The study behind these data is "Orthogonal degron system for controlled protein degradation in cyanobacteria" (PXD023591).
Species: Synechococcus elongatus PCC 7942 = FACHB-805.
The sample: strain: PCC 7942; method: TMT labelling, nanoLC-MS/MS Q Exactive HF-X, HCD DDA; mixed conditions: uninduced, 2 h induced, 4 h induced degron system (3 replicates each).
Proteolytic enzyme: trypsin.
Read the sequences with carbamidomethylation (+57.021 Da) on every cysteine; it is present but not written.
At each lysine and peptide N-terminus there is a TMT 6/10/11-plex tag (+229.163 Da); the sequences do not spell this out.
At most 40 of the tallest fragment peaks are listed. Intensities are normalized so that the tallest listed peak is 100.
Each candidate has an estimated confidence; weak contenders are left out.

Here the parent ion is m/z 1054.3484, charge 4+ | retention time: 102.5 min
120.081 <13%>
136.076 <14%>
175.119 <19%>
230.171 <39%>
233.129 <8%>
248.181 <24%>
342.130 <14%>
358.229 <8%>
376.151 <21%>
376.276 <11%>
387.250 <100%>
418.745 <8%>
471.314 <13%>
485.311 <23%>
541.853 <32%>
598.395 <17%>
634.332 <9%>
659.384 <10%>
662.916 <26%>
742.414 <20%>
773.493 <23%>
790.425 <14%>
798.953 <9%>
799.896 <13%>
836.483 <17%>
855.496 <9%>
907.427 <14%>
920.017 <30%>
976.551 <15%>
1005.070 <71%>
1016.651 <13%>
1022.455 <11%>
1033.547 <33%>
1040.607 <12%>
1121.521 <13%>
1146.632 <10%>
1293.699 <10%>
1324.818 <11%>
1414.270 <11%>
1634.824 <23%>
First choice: KADPVLLEPVM[Oxidation]KVEVEVPEDFLGSVMGNLISR, 0.90
Mods: oxidation on M11
Formula: C181[13C]12H320N41[15N]3O55S2
Mass error: +7.0 ppm
Explained intensity: 53%
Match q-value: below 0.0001
Protein match: Elongation factor G (fusA, Q31PV4)
Location: 595-626
Measured neutral mass: 4213.364 Da
Residues the ladder does not order: K1-D3, P4-V5, P9-V17, P18-D20, G23-V25, G27-S31
Peak annotations:
120.081 <13%> "immonium F"
136.076 <14%> "unknown"
175.119 <19%> "y1+"
230.171 <39%> "tag ion"
233.129 <8%> "unknown"
248.181 <24%> "unknown"
342.130 <14%> "int. PED"
358.229 <8%> "unknown"
376.151 <21%> "unknown"
376.276 <11%> "unknown"
387.250 <100%> "b3++"
418.745 <8%> "unknown"
471.314 <13%> "unknown"
485.311 <23%> "b5++"
541.853 <32%> "b6++"
598.395 <17%> "b7++"
634.332 <9%> "unknown"
659.384 <10%> "y6+"
662.916 <26%> "b8++"
742.414 <20%> "unknown"
773.493 <23%> "b3+"
790.425 <14%> "y7+"
798.953 <9%> "unknown"
799.896 <13%> "unknown"
836.483 <17%> "unknown"
855.496 <9%> "unknown"
907.427 <14%> "unknown"
920.017 <30%> "unknown"
976.551 <15%> "unknown"
1005.070 <71%> "unknown"
1016.651 <13%> "unknown"
1022.455 <11%> "unknown"
1033.547 <33%> "y10+"
1040.607 <12%> "unknown"
1121.521 <13%> "unknown"
1146.632 <10%> "y11+"
1293.699 <10%> "y12+"
1324.818 <11%> "b8+"
1414.270 <11%> "unknown"
1634.824 <23%> "y15+"